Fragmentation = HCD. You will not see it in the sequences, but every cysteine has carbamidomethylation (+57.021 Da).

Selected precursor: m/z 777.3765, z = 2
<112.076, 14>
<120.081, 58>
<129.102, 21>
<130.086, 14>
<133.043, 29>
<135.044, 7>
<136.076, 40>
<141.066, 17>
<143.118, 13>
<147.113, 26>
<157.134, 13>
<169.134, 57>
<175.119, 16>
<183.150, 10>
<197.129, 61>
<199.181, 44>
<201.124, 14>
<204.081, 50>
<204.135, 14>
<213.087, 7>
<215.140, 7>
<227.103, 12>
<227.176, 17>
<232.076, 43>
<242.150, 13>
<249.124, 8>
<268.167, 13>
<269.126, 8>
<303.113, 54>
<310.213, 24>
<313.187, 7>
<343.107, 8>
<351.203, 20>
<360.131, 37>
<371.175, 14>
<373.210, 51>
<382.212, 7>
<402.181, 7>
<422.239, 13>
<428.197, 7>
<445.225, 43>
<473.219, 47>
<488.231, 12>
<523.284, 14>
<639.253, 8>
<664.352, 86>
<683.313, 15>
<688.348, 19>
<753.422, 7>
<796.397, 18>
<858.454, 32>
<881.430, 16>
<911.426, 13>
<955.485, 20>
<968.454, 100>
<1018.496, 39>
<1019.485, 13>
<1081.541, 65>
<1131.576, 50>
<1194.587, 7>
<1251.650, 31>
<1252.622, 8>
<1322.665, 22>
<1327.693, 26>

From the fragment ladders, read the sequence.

Taking the precursor at m/z 777.3765 with its charge of 2+, we get a neutral mass of 1552.738 Da.

Start at 19.018 (water plus a proton) and follow the y series from the C-terminus:
y1 147.113: +128.095 = K
y2 204.135: +57.022 = G
y3 351.203: +147.068 = F
y4 422.239: +71.036 = A
y5 523.284: +101.045 = T
y6 683.313: +160.029 = C(+57.02)
y7 796.397: +113.084 = L/I
y8 911.426: +115.029 = D
y9 968.454: +57.028 = G
y10 1081.541: +113.087 = L/I
y12 1251.650: +170.109 = a gap (could be A + V, or G + L/I, in either order)
Step from the final y ion to the whole peptide (MH+): 302.10 = a gap (residues unknown)

b-ion ladder, read starting at the N-terminus, from a single proton (1.007):
b2 232.076: +231.069 = a gap (could be A + C(+57.02), in either order)
b3 303.113: +71.037 = A
b4 360.131: +57.018 = G
b5 473.219: +113.088 = L/I

Result: <gap 231.069>AGLLGDLCTAFGK, incomplete where a mass is shown. Mass does not tell L from I, so L stands for either.

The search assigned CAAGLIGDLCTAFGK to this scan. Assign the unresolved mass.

231.069 Da is C[Carbamidomethyl]A, whose residues add up to 231.068.
The whole peptide comes to 1552.738 Da, against 1552.738 measured.

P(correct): 99%
Explained peaks: 120.081 = Imm-F | 129.102 = y1-H2O | 130.086 = y1-NH3 | 133.043 = a1 | 147.113 = y1 | 199.181 = int(LI-CO) | 204.081 = a2 | 204.135 = y2 | 227.176 = int(LI) | 232.076 = b2 | 242.150 = int(AGL) | 303.113 = b3 | 313.187 = int(AAGL) | 351.203 = y3 | 360.131 = b4 | 422.239 = y4 | 445.225 = a5 | 473.219 = b5 | 523.284 = y5 | 683.313 = y6 | 688.348 = y14-H2O++ | 796.397 = y7 | 911.426 = y8 | 968.454 = y9 | 1081.541 = y10 | 1251.650 = y12 | 1322.665 = y13